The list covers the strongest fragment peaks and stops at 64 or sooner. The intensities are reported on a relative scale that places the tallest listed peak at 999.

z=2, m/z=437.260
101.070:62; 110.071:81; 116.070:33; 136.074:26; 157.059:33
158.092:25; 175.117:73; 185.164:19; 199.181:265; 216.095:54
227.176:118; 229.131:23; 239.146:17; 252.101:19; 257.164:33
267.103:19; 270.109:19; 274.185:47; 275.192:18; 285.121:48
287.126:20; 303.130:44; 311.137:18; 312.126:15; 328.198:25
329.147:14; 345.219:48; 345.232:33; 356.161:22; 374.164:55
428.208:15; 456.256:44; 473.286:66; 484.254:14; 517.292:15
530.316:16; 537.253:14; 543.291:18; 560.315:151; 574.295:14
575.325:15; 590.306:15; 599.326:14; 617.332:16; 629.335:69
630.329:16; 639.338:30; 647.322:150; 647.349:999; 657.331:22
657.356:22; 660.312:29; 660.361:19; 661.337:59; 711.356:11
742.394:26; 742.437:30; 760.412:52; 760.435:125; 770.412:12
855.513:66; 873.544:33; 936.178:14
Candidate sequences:
  LLSSQAVR, probability 99%
Modifications: none; Calculated mass: 872.5080 Da; Intensity explained: 64%
Annotation: y6 647.349, a2 199.181, y5 560.315, y7 760.435, b2 227.176, y1 175.117, y6-H2O 629.335, y4 473.286, immonium Q 101.070, SSQ-H2O internal 285.121, y3 345.219, y2 274.185, y4-NH3 456.256, SSQ internal 303.130, y2-NH3 257.164, y1-NH3 158.092, y3-NH3 328.198, y5-NH3 543.291, y6-NH3 630.329

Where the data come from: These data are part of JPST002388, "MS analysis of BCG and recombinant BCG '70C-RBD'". Conditions of this sample: organism: Mycobacterium bovis BCG; medium: Sauton medium; extract: SDS-PAGE gel band, in-gel trypsin digest. Digestion was done with trypsin. What were the spectra measured on? TripleTOF 5600.